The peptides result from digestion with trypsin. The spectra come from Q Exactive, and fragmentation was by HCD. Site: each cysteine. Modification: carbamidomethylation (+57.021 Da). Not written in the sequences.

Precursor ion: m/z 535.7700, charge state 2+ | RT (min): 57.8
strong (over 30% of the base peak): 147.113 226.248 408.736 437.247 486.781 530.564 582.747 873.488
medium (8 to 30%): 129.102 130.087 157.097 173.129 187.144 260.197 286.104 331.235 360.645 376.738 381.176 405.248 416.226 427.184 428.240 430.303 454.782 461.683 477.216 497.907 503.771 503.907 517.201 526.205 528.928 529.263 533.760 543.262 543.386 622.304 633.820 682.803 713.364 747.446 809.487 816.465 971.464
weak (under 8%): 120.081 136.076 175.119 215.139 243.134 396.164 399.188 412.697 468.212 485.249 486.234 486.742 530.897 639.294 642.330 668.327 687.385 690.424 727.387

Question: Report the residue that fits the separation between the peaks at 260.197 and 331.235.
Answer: The gap is 71.038, which matches alanine (A), residue mass 71.037.

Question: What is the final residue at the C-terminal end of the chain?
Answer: K = lysine.

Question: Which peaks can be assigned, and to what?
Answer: 486.781: prec-H3PO4^2+, 437.247: y9-H3PO4^2+, 147.113: y1, 873.488: y9-H3PO4, 408.736: y8-H3PO4^2+, 129.102: a2, 331.235: y3, 157.097: b2, 971.464: y9, 130.087: y1-NH3, 713.364: b8-H3PO4, 260.197: y2, 430.303: y4, 543.386: y5, 543.262: b6-H3PO4, 816.465: y8-H3PO4, 503.771: prec-CH4SO^2+, 747.446: y7, 642.330: b7-H3PO4, 690.424: y6, 486.234: y9^2+

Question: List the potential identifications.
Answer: VGS[Phospho]GM[Oxidation]IVAIK
Assignment confidence: 99%
Other candidates: none